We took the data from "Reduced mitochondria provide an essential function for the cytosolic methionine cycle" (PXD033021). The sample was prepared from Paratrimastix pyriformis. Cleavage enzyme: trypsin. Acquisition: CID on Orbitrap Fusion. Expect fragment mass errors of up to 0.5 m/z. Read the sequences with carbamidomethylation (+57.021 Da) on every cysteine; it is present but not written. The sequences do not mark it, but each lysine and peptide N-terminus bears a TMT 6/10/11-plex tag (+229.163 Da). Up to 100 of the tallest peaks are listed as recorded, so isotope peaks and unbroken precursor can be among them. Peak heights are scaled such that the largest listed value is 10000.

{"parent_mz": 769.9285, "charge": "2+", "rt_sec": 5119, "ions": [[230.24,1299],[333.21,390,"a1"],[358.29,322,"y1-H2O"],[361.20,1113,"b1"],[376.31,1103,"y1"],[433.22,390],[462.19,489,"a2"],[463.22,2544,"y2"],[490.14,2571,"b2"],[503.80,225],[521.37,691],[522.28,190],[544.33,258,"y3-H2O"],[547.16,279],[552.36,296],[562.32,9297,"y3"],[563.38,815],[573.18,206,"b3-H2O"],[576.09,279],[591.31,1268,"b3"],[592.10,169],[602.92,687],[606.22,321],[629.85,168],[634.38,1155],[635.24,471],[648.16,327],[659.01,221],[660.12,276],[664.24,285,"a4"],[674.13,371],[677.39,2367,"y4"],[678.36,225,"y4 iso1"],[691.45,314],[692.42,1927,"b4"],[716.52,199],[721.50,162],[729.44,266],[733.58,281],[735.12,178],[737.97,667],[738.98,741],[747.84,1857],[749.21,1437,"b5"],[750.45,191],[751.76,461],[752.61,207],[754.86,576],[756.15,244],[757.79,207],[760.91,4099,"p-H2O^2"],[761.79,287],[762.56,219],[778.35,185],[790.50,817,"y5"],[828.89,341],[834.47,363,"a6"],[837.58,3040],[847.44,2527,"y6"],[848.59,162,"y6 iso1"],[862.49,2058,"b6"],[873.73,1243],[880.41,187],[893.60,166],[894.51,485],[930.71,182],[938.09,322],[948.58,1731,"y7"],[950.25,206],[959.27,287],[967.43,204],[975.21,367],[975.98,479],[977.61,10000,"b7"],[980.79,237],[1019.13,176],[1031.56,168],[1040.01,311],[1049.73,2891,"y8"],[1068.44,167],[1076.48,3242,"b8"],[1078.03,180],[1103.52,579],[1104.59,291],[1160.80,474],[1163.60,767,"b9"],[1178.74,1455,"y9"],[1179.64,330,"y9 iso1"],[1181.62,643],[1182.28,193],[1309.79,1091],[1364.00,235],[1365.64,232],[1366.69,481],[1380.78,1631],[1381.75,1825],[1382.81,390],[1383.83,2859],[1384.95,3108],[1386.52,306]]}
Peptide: METTGLDVSK
Assignment confidence: firm, 99%
PTMs: only the fixed ones
Chemical formula: C60[13C]8H117N13[15N]2O22S
Calculated mass: 1537.8427 Da
Error: -0.2 ppm
Explained intensity: 59%
Cleavages seen: 9 of 9
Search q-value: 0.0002
From protein: WWE domain-containing protein (PAPYR_10033, A0ABQ8UAN2)
Position in protein: 51-60
Measured neutral mass: 1537.842 Da